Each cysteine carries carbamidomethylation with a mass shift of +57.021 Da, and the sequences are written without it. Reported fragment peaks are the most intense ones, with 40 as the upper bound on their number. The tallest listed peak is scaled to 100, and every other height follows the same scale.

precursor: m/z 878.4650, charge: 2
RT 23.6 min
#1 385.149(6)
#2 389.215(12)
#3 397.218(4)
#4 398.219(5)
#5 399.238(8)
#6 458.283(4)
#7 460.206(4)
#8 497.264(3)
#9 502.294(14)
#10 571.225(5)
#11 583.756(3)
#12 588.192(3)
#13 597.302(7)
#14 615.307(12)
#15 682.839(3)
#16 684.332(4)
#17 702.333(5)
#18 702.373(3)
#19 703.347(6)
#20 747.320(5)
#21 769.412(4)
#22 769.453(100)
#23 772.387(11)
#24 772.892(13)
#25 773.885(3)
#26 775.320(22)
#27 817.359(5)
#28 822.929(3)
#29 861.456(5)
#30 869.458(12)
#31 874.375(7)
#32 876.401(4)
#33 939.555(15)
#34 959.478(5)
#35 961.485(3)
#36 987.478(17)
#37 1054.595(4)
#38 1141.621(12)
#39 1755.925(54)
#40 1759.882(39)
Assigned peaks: 389.22 is y3 | 399.24 is b3 | 502.29 is y4 | 597.30 is b5-H2O | 615.31 is b5 | 684.33 is b6-H2O | 702.33 is b6 | 769.45 is y7 | 772.39 is y14++ | 772.89 is y14++ isotope | 817.36 is b7 | 869.46 is prec-H2O++ | 874.38 is b8 | 939.56 is y9 | 959.48 is a9 | 987.48 is b9 | 1054.60 is y10 | 1141.62 is y11 | 1755.93 is prec
Hits:
#1 LVWSESDGLPGLIVDR [0.99]
Calculated monoisotopic mass: 1754.9203 Da; Precursor mass error: -2.8 ppm; Share of listed intensity explained: 69%; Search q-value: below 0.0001; Organism: Akkermansia muciniphila; Order taken from the database: L1-V2, S4-E5, P10-L12, V14-R16

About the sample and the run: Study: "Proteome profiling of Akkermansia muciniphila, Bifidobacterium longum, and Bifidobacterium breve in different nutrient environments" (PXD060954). Derived from Akkermansia muciniphila ATCC BAA-835. Recorded for this sample: strain: ATCC BAA-835; treatment: monoculture; medium: BHI base medium; material: cell pellet; time: 24 h. The enzyme used for digestion was trypsin. The instrument was timsTOF Pro.